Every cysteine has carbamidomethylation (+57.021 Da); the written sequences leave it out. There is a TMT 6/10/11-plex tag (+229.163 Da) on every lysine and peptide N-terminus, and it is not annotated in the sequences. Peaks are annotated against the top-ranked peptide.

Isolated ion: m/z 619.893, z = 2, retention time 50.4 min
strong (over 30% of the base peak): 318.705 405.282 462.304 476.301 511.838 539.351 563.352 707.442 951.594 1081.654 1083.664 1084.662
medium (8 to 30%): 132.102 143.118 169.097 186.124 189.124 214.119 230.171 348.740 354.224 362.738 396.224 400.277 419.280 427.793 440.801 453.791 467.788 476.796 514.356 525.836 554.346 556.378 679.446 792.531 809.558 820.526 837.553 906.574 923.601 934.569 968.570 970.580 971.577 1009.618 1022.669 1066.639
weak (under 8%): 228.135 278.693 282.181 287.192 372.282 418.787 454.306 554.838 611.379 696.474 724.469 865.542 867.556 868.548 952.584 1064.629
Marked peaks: y1 +L at 132.102, y2 +G at 189.124, b1 +G at 287.192, b2 +I at 400.277, b3 +R at 556.378, b5 +PA at 724.469, b5²⁺ at 362.738, b6 +I at 837.553, b6²⁺ at 419.280, b7 +N at 951.594, b7²⁺ at 476.301, b8²⁺ +V at 525.836, b9²⁺ +G at 554.346, b3-NH3 at 539.351, b5-NH3 at 707.442, b5-NH3²⁺ at 354.224, b6-NH3 at 820.526, b7-NH3 at 934.569, b7-NH3²⁺ at 467.788, a2 at 372.282, a5 at 696.474, a6 at 809.558, a7 at 923.601, precursor-NH3²⁺ at 611.379, internal PAI at 282.181, internal PAIN at 396.224, tag ion at 230.171
Possible sequences:
#1 GIRPAINVGL (99%)
Formula: C53[13C]4H100N15[15N]O14; Calculated mass: 1237.7709 Da; Explained intensity: 44%; Backbone bonds with an ion: 8 of 9; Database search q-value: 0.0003; Precursor neutral mass: 1237.771 Da

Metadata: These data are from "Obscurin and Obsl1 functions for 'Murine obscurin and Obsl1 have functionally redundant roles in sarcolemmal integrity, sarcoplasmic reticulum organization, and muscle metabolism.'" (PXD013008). Organism of origin: Mus musculus. Conditions of this sample: run type: fraction series; material: soleus muscle. The peptides come from proteins digested with trypsin. The instrument was LTQ Orbitrap Elite, and the fragmentation method was HCD.